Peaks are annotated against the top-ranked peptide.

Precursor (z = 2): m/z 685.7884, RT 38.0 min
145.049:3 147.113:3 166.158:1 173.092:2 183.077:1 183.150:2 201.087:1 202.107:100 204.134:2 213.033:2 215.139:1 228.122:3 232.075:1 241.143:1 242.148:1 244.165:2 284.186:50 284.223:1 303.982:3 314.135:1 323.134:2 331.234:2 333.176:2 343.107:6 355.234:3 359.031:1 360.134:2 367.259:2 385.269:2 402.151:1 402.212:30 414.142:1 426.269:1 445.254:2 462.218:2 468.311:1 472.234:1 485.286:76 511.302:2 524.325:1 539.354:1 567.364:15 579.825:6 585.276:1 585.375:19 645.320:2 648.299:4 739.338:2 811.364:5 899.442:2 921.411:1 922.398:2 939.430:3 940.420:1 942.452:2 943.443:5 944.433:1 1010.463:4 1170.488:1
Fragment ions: y1 (147.11) | y2 (204.13) | y3 (333.18) | y4 (462.22) | y5 (648.30) | y6 (811.36) | y7 (939.43) | y8 (1010.46) | y9 (1170.49) | b2 (201.09) | y7-18 (921.41) | y7-17 (922.40) | b2-18 (183.08) | b3-18 (343.11) | b4-18 (414.14) | a2 (173.09)
What it could be:
#1 EAC[+57.0215]AQYWEEGK (prob. 90%)
PTMs: carbamidomethylation on C3
Molecular formula: C59H83N15O21S
Error: +1.0 ppm
Matched intensity: 10%
Cleavages seen: 9 of 10
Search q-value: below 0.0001
Protein match: Receptor-type tyrosine-protein phosphatase C (PTPRC, A0AAA9S9Q3)
Taxon: Bos taurus
Precursor neutral mass: 1369.562 Da

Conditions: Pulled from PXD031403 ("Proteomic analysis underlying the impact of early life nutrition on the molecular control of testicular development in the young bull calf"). Material from Bos taurus was analysed. Recorded for this sample: material: testes parenchyma. Cleavage enzyme: trypsin. The fragmentation method was HCD, and the measurements were made on Q Exactive.